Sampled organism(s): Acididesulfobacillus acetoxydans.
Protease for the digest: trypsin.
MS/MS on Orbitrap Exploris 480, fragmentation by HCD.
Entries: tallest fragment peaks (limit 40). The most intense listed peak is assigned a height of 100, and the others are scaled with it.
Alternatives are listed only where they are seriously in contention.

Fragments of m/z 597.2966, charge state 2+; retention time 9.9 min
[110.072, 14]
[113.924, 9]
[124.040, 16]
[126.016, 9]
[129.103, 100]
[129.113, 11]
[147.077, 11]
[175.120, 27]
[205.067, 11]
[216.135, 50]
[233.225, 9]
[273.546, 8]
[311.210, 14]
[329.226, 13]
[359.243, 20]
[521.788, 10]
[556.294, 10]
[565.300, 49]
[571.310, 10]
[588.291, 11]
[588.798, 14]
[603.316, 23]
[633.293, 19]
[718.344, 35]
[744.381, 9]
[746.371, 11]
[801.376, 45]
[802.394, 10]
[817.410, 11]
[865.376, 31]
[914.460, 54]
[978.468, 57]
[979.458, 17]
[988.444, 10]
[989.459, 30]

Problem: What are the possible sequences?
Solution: {"SKLM[+15.9949]DEDALR": 0.99}

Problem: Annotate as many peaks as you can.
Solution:
- y(1), 175.120
- y(3), 359.243
- y(5), 603.316
- y(6), 718.344
- y(7), 865.376
- y(8), 978.468
- b(2), 216.135
- b(3), 329.226
- y(7)-CH4SO, 801.376
- y(8)-CH4SO, 914.460
- b(3)-H2O, 311.210
- prec-CH4SO^2+, 565.300
- prec-H2O^2+, 588.291
- R immonium, 129.113
- prec-H2O^2+ iso1, 588.798

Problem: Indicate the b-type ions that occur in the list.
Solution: b2 and b3.

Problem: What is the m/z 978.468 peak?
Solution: It is y(8) at m/z 978.468: the last 8 residues (LMDEDALR), charge 1+.

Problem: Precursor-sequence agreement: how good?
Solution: The calculated m/z equals 597.2952; accordingly, the error equals +2.4 ppm.